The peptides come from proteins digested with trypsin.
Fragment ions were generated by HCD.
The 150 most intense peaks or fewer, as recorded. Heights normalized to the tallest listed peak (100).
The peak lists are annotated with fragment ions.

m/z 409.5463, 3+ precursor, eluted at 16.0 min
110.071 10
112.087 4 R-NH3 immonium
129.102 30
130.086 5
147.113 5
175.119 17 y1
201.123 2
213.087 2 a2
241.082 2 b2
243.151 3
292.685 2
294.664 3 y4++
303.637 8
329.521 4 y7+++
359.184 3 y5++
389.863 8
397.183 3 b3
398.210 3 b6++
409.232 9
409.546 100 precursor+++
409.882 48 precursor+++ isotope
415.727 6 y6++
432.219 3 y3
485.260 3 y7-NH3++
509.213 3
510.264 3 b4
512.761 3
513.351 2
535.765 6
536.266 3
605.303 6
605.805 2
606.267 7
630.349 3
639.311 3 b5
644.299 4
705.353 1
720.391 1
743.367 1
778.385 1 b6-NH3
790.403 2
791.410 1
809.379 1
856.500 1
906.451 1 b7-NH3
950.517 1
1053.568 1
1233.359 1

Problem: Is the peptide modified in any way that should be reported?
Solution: Yes, specifically cyclisation to pyroglutamate on the N-terminus.

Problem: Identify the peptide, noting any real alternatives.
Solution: [-17.0265]-QERLERQER
Assignment confidence: 0.99